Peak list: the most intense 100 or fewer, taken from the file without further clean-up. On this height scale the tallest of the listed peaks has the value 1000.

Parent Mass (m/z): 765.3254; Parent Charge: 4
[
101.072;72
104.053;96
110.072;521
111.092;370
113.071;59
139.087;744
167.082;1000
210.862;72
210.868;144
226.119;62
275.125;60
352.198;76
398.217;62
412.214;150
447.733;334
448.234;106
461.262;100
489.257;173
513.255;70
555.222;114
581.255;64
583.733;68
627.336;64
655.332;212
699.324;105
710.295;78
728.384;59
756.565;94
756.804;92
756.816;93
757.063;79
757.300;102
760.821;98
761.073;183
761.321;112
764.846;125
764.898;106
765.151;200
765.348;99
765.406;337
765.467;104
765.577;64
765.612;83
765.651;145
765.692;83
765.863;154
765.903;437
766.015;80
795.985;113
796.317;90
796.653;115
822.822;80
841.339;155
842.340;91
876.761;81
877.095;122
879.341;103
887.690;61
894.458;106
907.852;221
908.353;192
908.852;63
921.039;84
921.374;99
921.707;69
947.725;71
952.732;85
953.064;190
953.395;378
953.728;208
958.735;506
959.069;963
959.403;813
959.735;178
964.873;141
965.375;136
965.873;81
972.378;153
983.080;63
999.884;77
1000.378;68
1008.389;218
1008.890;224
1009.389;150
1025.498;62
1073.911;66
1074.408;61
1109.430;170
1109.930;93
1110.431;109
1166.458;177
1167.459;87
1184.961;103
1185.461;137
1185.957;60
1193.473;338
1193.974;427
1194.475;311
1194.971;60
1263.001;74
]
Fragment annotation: [(581.255, "y5"), (710.295, "y6 +E"), (841.339, "y7 +M"), (972.378, "y8 +M"), (1109.430, "y9 +H"), (555.222, "y9++"), (1166.458, "y10 +G"), (583.733, "y10++"), (756.804, "y13++ +NTM"), (879.341, "y15++ +NM"), (907.852, "y16++ +G"), (964.873, "y17++ +N"), (1008.389, "y18++ +S"), (1073.911, "y19++ +M"), (1193.473, "y22++ +PAA"), (795.985, "y22+++"), (921.039, "y25+++ +THH"), (958.735, "y26+++ +L"), (999.884, "y18-NH3++"), (1184.961, "y22-NH3++"), (167.082, "b2-H2O"), (655.332, "b6-H2O"), (412.214, "b8-H2O++"), (894.458, "b9-H2O"), (447.733, "b9-H2O++"), (1025.498, "b10-H2O"), (513.255, "b10-H2O++"), (699.324, "b14-H2O++"), (760.821, "p-H2O++++"), (761.073, "p-NH3++++"), (275.125, "internal-HH"), (352.198, "internal-LTH"), (489.257, "internal-LTHH"), (104.053, "Imm-M"), (110.072, "Imm-H"), (448.234, "b9-H2O++ iso1"), (757.300, "y13++ iso1"), (761.321, "p-NH3++++ iso1"), (796.317, "y22+++ iso1"), (796.653, "y22+++ iso2"), (842.340, "y7 iso1"), (908.353, "y16++ iso1"), (908.852, "y16++ iso2"), (921.374, "y25+++ iso1"), (921.707, "y25+++ iso2"), (959.069, "y26+++ iso1"), (959.403, "y26+++ iso2"), (959.735, "y26+++ iso3"), (965.375, "y17++ iso1"), (965.873, "y17++ iso2"), (1000.378, "y18-NH3++ iso1"), (1008.890, "y18++ iso1"), (1009.389, "y18++ iso2"), (1074.408, "y19++ iso1"), (1110.431, "y9 iso1"), (1167.459, "y10 iso1"), (1185.461, "y22-NH3++ iso1"), (1185.957, "y22-NH3++ iso2"), (1193.974, "y22++ iso1"), (1194.475, "y22++ iso2"), (1194.971, "y22++ iso3")]
Best hit: (ac)-AALTHHPAAMSNGNMNTMGHMMEMMGSR
How sure: very high, 99%
PTMs: acetylation on the N-terminus; Molecular formula: C121H196N40O39S7; Theoretical neutral mass: 3057.2628 Da; Precursor mass error: +3.2 ppm; Measured neutral mass: 3057.272 Da

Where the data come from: Derived from Homo sapiens. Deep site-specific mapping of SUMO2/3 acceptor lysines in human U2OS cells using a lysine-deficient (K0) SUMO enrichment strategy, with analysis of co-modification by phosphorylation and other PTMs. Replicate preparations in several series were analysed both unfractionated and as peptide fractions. Recorded for this sample: strain: U2OS; material: cells; method: Q Exactive HF; fraction: F6. For digestion, trypsin was used. Fragmentation technique: HCD.